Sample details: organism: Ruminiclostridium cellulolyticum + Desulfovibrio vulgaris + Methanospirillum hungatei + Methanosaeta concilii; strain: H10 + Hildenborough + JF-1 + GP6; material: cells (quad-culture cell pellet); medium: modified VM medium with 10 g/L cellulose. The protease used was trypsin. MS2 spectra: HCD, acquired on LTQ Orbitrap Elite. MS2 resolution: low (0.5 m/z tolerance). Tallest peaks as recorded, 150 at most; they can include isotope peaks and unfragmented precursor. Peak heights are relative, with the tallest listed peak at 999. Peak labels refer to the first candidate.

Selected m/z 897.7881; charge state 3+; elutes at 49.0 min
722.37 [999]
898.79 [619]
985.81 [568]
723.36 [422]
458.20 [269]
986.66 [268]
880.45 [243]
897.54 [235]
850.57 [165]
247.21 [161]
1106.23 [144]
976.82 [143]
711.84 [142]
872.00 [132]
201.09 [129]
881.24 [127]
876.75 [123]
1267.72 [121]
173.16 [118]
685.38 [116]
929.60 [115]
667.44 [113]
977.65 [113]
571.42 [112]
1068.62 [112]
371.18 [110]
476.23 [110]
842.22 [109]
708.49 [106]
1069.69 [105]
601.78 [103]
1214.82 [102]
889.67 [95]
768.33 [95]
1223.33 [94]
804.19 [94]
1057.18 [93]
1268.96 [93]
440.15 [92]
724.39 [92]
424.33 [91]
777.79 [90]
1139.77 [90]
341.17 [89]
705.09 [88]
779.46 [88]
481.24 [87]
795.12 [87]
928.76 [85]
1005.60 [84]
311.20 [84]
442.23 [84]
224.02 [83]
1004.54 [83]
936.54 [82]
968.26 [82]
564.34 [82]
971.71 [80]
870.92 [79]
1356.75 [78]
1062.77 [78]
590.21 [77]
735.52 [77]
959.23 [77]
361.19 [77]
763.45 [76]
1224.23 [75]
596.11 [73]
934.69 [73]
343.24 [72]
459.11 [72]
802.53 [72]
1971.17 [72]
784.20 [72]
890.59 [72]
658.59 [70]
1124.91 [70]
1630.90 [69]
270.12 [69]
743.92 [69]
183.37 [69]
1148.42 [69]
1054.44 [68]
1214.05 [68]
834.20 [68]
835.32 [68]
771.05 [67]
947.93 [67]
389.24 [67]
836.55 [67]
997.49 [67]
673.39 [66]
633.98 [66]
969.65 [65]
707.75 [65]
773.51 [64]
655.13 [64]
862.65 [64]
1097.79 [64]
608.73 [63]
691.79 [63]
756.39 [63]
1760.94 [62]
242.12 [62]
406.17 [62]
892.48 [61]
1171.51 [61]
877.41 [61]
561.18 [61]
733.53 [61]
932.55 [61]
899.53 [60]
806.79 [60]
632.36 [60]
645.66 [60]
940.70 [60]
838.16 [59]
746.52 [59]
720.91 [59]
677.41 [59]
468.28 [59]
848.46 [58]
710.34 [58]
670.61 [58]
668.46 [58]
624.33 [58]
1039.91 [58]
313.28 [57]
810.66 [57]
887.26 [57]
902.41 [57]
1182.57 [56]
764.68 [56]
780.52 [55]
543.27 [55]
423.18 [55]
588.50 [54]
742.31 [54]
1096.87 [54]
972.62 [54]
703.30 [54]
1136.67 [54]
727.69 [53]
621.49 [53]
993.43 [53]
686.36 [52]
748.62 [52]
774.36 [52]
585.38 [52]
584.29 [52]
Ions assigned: 247.21 (y2), 481.24 (y4), 722.37 (y7), 932.55 (y9), 270.12 (b3), 341.17 (b4), 442.23 (b5), 703.30 (b8), 601.78 (b13²⁺), 1630.90 (b17), 880.45 (b18²⁺), 985.81 (b20²⁺), 1062.77 (b22²⁺), 1106.23 (b23²⁺), 1223.33 (b25²⁺), 424.33 (b5-H2O), 685.38 (b8-H2O), 242.12 (a3), 686.36 (b8-H2O iso1), 723.36 (y7 iso1)
Putative peptide: IGVATSSSPTGPFTAQKEPIPGSFSID [fairly confident]
Formula: C120H187N29O41 | Theoretical neutral mass: 2690.3439 Da | Cleavages seen: 11 of 26 | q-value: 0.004 | Precursor neutral mass: 2690.342 Da | Order not fixed by the main ion series: I1-V3, P9-F13, T14-K17, P19-I20, P21-G22, F24-S25, I26-D27